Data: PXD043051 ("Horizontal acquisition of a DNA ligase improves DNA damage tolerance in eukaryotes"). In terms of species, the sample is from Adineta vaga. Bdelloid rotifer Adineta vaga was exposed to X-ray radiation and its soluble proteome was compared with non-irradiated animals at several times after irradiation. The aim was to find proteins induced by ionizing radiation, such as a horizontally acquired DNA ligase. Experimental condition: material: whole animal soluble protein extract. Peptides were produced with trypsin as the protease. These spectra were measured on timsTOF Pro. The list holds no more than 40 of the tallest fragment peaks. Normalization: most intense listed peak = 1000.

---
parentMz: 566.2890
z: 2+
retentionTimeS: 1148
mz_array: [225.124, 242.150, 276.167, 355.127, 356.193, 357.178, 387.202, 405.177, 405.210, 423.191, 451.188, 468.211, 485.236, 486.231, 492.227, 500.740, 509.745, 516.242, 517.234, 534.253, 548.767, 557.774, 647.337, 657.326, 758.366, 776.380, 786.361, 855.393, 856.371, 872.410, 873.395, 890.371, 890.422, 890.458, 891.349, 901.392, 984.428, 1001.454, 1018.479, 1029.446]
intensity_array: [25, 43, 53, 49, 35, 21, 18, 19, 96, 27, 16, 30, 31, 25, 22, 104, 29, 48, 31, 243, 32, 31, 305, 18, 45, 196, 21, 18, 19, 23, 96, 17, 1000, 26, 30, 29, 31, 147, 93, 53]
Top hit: LQNELEETR - high
Mods: none
Elemental formula: C46H78N14O19
Precursor mass error: +5.9 ppm
Matched intensity: 85%
Bonds covered: 7 of 8
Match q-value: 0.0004
Residues the ladder does not order: T8-R9
Peak assignments:
  225.124 b2-NH3
  242.150 b2
  276.167 y2
  356.193 b3
  357.178 int. NEL
  387.202 y3-H2O
  405.210 y3
  468.211 b4-NH3
  485.236 b4
  500.740 y8-H2O(2+)
  509.745 y8(2+)
  516.242 y4-H2O
  534.253 y4
  557.774 precursor-NH3(2+)
  647.337 y5
  758.366 y6-H2O
  776.380 y6
  872.410 y7-H2O
  873.395 y7-NH3
  890.422 y7
  1001.454 y8-NH3
  1018.479 y8